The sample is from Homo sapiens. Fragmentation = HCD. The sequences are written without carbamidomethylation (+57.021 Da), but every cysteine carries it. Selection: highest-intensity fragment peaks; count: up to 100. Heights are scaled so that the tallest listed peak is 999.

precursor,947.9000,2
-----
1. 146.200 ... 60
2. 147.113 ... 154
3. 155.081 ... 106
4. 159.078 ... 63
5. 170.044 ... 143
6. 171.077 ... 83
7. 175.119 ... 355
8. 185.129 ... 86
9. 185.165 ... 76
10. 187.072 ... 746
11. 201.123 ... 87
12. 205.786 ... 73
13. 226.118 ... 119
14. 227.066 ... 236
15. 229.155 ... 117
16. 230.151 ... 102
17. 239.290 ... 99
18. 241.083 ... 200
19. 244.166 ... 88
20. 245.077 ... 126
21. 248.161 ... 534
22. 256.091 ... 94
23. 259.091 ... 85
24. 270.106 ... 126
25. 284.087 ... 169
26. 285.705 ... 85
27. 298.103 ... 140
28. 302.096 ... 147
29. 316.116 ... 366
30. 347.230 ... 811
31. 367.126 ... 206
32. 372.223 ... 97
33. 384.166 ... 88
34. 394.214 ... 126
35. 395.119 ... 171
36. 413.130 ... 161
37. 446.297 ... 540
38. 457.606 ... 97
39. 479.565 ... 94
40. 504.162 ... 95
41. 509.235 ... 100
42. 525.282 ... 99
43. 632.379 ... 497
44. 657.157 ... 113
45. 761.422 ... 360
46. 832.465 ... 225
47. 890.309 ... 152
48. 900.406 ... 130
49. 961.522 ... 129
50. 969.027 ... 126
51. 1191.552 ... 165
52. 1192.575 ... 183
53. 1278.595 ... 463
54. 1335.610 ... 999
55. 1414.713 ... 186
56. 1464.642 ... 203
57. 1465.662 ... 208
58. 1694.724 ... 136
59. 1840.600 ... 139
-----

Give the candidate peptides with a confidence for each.
EDGEEGSDDEAEWVVTK - high, 99%

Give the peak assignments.
1335.610: y12+ | 347.230: y3+ | 187.072: int. GE | 446.297: y4+ | 248.161: y2+ | 632.379: y5+ | 1278.595: y11+ | 316.116: int. GEE | 761.422: y6+ | 227.066: b2-H2O+ | 832.465: y7+ | 1464.642: y13+ | 241.083: int. EE-H2O | 284.087: b3-H2O+ | 1191.552: y10+ | 413.130: b4-H2O+ | 147.113: y1+ | 302.096: b3+ | 298.103: int. GEE-H2O | 245.077: b2+ | 230.151: y2-H2O+ | 201.123: int. VT | 259.091: int. EE | 159.078: int. GE-CO